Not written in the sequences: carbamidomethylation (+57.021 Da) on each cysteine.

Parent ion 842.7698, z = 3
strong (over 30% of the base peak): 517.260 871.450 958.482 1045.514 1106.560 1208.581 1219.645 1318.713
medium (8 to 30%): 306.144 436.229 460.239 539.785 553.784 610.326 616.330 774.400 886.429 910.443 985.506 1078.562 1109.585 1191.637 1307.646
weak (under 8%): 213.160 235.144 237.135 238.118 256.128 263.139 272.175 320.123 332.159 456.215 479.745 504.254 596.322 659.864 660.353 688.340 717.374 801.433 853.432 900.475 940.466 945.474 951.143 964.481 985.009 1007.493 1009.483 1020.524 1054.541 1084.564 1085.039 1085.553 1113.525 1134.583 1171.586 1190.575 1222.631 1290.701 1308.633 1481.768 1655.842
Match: AAYLGYRDPVIVYSSPGTVGPSEK
ID confidence: 99%
Molecular formula: C115H176N28O36; Error: +2.9 ppm; Matched intensity: 77%; Bonds covered: 15 of 23; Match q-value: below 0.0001; Residues whose order the peaks leave open: A1-Y3, G5-D8, P21-K24
Fragment ions: y4 (460.239); y5 (517.260); y6 (616.330); y7 (717.374); y8 (774.400); y9 (871.450); y9++ (436.229); y10 (958.482); y10++ (479.745); y11 (1045.514); y12 (1208.581); y13 (1307.646); y20++ (1054.541); b3 (306.144); b8 (910.443); b9 (1007.493); b9++ (504.254); b10 (1106.560); b10++ (553.784); b11 (1219.645); b11++ (610.326); b12 (1318.713); b12++ (659.864); b13 (1481.768); b15 (1655.842); y9-H2O (853.432); y10-H2O (940.466); a10 (1078.562); VI internal (213.160); VY-CO internal (235.144); PGT-H2O internal (238.118); PGT internal (256.128); VY internal (263.139)

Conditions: Sample species: Nasonia vitripennis. The digest was prepared with trypsin. Acquired on Q Exactive HF.